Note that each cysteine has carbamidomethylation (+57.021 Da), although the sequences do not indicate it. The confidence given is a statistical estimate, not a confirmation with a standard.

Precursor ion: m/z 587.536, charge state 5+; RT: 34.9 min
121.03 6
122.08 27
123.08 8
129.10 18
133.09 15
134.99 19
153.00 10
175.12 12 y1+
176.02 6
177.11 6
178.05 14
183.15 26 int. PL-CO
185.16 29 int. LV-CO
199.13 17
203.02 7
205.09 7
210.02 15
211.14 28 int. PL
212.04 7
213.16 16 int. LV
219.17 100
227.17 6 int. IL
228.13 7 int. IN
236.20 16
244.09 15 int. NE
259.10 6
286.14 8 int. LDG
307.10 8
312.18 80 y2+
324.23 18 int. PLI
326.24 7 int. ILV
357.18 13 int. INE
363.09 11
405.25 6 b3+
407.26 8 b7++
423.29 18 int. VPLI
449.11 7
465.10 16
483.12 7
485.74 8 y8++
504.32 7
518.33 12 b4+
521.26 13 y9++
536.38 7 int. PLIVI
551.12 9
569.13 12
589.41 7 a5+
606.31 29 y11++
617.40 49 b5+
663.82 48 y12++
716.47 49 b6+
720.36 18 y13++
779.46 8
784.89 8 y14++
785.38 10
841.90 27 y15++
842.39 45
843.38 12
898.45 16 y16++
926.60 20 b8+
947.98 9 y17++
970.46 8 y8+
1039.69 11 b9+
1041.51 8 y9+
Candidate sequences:
1) KYILVVPLIVINELDGLAKGQETDHR - almost certain
Modifications: none
Theoretical neutral mass: 2932.6386 Da
Share of listed intensity explained: 59%
Bond coverage: 17 of 25
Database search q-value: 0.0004
Protein match: Telomerase-binding protein EST1A (Smg6, P61406)
Residues: 1269-1294
Measured neutral mass: 2932.644 Da
Stretches of unproven order: K1-I3, G16-L17, K19-D24

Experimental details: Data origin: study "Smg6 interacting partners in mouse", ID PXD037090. The sample was prepared from Mus musculus. The sample: material: testis lysate; treatment: immunoprecipitation with anti-SMG6. Enzymatic digestion was performed using trypsin. The spectra come from LTQ Orbitrap Elite, and fragmentation was by HCD.